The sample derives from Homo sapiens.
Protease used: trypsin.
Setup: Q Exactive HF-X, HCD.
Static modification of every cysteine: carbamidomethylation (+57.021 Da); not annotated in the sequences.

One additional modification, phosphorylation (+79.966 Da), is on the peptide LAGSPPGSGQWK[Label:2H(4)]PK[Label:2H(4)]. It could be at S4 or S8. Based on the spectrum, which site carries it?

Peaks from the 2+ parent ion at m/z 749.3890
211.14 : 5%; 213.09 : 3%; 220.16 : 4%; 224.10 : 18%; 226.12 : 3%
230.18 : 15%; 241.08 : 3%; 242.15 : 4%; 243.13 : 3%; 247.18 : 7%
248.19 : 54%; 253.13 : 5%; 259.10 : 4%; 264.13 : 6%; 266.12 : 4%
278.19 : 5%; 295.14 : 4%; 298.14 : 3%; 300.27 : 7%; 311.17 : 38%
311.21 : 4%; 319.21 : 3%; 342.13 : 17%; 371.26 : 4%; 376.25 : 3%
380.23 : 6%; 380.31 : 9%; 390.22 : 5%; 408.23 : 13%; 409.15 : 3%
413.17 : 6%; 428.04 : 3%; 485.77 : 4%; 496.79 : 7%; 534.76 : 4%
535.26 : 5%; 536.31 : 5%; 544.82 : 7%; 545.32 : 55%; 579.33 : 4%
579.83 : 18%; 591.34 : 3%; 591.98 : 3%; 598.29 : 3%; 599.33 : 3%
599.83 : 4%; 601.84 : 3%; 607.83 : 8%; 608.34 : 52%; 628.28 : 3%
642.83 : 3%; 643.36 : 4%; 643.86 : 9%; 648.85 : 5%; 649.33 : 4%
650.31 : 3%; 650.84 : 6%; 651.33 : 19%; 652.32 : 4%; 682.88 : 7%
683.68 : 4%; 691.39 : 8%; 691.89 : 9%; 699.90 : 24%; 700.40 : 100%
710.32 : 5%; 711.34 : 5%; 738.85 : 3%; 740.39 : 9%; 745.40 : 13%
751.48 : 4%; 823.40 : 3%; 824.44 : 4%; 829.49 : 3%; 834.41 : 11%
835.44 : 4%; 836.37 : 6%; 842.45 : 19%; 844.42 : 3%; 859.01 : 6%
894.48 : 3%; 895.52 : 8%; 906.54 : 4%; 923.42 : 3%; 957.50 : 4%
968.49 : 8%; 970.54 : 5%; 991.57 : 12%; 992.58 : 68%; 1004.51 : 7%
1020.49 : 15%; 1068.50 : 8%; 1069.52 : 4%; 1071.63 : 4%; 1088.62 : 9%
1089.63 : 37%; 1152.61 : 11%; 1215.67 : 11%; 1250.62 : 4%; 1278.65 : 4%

Evidence: y10^2+ at 545.32, y9 at 992.58 and y10 at 1089.63. Fits S4. Does not fit S8. LAGS[Phospho]PPGSGQWK[Label:2H(4)]PK[Label:2H(4)], modified at S4.

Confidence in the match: firm, 99%
Peak annotations: 248.19 -> y2 +PK[Label:2H(4)], 380.31 -> y3 +K[Label:2H(4)], 895.52 -> y8, 992.58 -> y9 +P, 496.79 -> y9^2+, 1089.63 -> y10 +P, 545.32 -> y10^2+, 242.15 -> b3 +LAG, 409.15 -> b4 +S[Phospho], 230.18 -> y2-18, 536.31 -> y10-18^2+, 579.83 -> y11-98^2+, 1215.67 -> y12-98, 608.34 -> y12-98^2+, 643.86 -> y13-98^2+, 311.17 -> b4-98, 408.23 -> b5-98, 649.33 -> b8-98, 834.41 -> b10-98, 1020.49 -> b11-98, 1152.61 -> b12-98, 700.40 -> parent-98^2+, 740.39 -> parent-18^2+, 319.21 -> WK[Label:2H(4)] internal